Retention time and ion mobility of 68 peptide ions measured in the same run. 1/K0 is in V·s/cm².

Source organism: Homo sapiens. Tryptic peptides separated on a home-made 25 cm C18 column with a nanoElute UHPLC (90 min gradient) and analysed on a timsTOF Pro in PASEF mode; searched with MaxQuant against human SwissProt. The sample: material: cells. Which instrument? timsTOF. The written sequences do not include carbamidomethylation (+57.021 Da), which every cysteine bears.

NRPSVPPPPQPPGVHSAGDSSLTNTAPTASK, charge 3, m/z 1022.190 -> 1/K0 1.053, RT 33.3 min
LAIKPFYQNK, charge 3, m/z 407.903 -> 1/K0 0.787, RT 34.8 min
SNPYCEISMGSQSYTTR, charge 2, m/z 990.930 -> 1/K0 1.150, RT 41.5 min
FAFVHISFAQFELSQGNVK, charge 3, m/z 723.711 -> 1/K0 0.885, RT 79.3 min
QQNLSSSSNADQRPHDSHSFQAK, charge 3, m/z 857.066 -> 1/K0 1.067, RT 8.1 min
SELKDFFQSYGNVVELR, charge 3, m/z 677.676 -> 1/K0 0.835, RT 73.8 min
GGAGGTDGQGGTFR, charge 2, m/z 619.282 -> 1/K0 0.911, RT 9.9 min
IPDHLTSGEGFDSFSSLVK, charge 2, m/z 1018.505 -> 1/K0 1.211, RT 64.0 min
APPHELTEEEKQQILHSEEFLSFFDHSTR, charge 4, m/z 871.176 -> 1/K0 1.065, RT 69.9 min
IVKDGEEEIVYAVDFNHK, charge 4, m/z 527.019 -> 1/K0 0.848, RT 48.0 min
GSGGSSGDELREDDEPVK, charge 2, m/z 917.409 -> 1/K0 1.154, RT 14.2 min
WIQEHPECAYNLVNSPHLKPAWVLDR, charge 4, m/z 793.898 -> 1/K0 0.975, RT 61.2 min
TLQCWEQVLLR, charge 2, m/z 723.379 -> 1/K0 1.000, RT 73.7 min
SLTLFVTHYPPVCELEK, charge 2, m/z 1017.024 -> 1/K0 1.233, RT 68.5 min
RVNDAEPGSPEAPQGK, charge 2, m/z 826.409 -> 1/K0 1.062, RT 8.9 min
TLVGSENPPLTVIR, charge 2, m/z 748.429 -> 1/K0 1.012, RT 54.2 min
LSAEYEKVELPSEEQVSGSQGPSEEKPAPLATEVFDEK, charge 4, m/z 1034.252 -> 1/K0 0.975, RT 59.9 min
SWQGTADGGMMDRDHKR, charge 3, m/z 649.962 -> 1/K0 0.886, RT 13.8 min
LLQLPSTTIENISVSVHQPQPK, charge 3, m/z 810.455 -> 1/K0 1.042, RT 66.0 min
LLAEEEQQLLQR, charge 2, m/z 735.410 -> 1/K0 1.040, RT 47.6 min
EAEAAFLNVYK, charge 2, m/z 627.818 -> 1/K0 0.945, RT 51.0 min
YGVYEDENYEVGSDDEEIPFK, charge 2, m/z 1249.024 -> 1/K0 1.287, RT 61.0 min
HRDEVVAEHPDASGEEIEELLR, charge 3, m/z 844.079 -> 1/K0 0.965, RT 48.9 min
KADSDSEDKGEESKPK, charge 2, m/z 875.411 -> 1/K0 1.028, RT 3.7 min
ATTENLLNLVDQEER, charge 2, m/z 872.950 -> 1/K0 1.097, RT 65.4 min
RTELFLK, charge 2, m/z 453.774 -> 1/K0 0.842, RT 25.5 min
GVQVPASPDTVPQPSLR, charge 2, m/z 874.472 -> 1/K0 1.096, RT 46.2 min
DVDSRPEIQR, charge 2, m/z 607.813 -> 1/K0 0.924, RT 11.7 min
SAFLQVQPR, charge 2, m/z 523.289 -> 1/K0 0.862, RT 35.9 min
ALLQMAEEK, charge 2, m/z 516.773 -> 1/K0 0.865, RT 34.8 min
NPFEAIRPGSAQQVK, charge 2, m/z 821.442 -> 1/K0 1.069, RT 32.4 min
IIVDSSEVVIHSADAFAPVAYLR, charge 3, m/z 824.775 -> 1/K0 0.974, RT 80.1 min
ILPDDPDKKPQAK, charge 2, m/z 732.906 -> 1/K0 1.025, RT 9.7 min
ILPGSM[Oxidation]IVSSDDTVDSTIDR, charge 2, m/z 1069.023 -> 1/K0 1.215, RT 52.2 min
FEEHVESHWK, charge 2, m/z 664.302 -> 1/K0 0.968, RT 16.0 min
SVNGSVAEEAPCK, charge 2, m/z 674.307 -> 1/K0 0.946, RT 15.8 min
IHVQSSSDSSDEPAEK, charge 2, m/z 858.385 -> 1/K0 1.062, RT 8.2 min
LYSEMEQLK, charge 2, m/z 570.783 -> 1/K0 0.903, RT 33.2 min
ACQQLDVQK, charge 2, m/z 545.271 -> 1/K0 0.877, RT 11.5 min
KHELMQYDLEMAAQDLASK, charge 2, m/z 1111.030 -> 1/K0 1.278, RT 59.2 min
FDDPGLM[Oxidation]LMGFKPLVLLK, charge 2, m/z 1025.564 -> 1/K0 1.247, RT 85.8 min
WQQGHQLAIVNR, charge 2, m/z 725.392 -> 1/K0 1.022, RT 27.6 min
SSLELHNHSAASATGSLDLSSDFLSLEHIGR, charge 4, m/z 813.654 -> 1/K0 1.035, RT 68.5 min
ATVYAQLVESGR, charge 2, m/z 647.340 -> 1/K0 0.963, RT 41.4 min
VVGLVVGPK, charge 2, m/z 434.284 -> 1/K0 0.789, RT 36.3 min
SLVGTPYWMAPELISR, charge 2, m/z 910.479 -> 1/K0 1.140, RT 81.4 min
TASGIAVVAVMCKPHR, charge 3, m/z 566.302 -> 1/K0 0.875, RT 36.1 min
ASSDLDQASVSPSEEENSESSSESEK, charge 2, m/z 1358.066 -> 1/K0 1.295, RT 21.6 min
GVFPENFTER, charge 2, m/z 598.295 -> 1/K0 0.904, RT 47.4 min
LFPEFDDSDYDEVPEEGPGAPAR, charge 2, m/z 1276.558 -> 1/K0 1.289, RT 66.4 min
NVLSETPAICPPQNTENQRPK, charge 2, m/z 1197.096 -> 1/K0 1.274, RT 37.0 min
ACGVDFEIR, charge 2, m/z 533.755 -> 1/K0 0.863, RT 40.6 min
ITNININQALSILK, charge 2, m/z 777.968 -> 1/K0 1.059, RT 79.6 min
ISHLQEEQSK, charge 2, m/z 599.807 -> 1/K0 0.909, RT 7.4 min
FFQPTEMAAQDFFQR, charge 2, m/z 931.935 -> 1/K0 1.139, RT 75.9 min
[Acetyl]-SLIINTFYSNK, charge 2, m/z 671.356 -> 1/K0 0.974, RT 84.3 min
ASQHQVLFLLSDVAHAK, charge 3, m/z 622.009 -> 1/K0 0.915, RT 57.8 min
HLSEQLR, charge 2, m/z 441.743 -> 1/K0 0.822, RT 8.4 min
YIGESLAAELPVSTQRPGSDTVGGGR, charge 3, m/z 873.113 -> 1/K0 1.005, RT 57.7 min
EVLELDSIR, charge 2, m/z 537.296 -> 1/K0 0.902, RT 48.0 min
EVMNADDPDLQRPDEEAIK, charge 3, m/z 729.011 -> 1/K0 0.927, RT 34.2 min
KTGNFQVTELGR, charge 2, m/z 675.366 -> 1/K0 0.985, RT 27.7 min
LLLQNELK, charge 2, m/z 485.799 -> 1/K0 0.870, RT 41.1 min
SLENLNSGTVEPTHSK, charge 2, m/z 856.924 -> 1/K0 1.097, RT 21.9 min
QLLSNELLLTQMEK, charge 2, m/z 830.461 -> 1/K0 1.098, RT 69.9 min
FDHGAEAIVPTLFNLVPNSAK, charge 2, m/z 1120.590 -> 1/K0 1.282, RT 81.9 min
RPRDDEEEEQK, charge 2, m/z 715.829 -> 1/K0 0.955, RT 4.6 min
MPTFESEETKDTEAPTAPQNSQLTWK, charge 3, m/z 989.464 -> 1/K0 1.032, RT 49.5 min